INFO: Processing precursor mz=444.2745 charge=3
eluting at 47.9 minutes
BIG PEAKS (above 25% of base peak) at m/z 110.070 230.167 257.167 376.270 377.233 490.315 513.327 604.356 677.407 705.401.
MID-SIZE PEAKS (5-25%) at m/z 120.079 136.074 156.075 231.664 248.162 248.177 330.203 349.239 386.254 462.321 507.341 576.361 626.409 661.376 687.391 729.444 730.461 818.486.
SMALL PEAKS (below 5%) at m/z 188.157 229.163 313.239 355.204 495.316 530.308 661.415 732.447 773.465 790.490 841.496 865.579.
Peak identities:
376.27 y1 +K(tmt)
513.33 y2 +H
257.17 y2++
626.41 y3 +L
841.50 y5 +NT
377.23 b1 +(tmt)-F
490.32 b2 +I
604.36 b3 +N
705.40 b4 +T
818.49 b5 +L
495.32 y2-H2O
687.39 b4-H2O
349.24 a1
462.32 a2
576.36 a3
677.41 a4
790.49 a5
110.07 immonium H
120.08 immonium F
230.17 cleaved tag
Likeliest peptide: (tmt)-FINTLHK(tmt) (prob. 0.99)
PTMs: a TMT 6/10/11-plex tag on the N-terminus and a TMT 6/10/11-plex tag on K7 | Elemental formula: C57[13C]8H105N13[15N]2O14 | Calculated mass: 1329.8175 Da | Explained intensity: 84% | Protein: Solute carrier family 15 member 2 (Slc15a2, Q9ES07) | Location: 519-525

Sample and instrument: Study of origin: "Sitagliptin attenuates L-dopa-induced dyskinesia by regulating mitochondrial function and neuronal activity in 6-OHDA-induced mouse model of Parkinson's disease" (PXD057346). Sample organism: Mus musculus. Sample conditions: run type: fraction series; material: striatum; mixed conditions: vehicle + L-dopa and sitagliptin + L-dopa; fraction: fraction 01. Protease used: trypsin. Mass spectrometer Orbitrap Exploris 240, fragmentation HCD.